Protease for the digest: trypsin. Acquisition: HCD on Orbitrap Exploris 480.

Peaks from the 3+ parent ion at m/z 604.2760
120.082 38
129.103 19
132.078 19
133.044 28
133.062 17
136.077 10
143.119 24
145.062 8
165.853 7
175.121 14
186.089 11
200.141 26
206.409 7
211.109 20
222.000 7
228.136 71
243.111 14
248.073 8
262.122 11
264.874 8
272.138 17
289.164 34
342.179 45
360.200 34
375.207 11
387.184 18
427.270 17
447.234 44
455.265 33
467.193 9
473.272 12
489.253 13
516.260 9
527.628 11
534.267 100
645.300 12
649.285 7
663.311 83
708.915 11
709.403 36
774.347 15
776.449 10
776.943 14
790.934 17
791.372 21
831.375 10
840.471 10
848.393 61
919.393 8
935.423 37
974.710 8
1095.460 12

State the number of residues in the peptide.
The peptide is 17 residues long.

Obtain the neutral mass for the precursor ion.
1809.806 Da; that is (m/z − 1.00728) times 3.

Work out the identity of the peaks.
120.082: immonium F, 133.044: immonium C(cam), 145.062: SG internal, 175.121: y1, 186.089: GQ internal, 200.141: a2, 211.109: b2-NH3, 228.136: b2, 243.111: QN internal, 248.073: C[Carbamidomethyl]S internal, 262.122: FN internal, 272.138: y3-NH3, 289.164: y3, 342.179: b3, 360.200: y4, 375.207: NIF internal, 387.184: y8-H2O^2, 427.270: a4, 447.234: y5, 455.265: b4, 489.253: NIFN internal, 516.260: y6-H2O, 534.267: y6, 645.300: y7-H2O, 663.311: y7, 774.347: y8-NH3, 791.372: y8, 848.393: y9, 935.423: y10, 1095.460: y11

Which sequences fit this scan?
VQNIFNC[Carbamidomethyl]SGQESSAGGR (99%)

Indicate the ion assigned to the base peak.
The signal at m/z 534.267 is annotated y6: the last 6 residues (SSAGGR), charge 1+.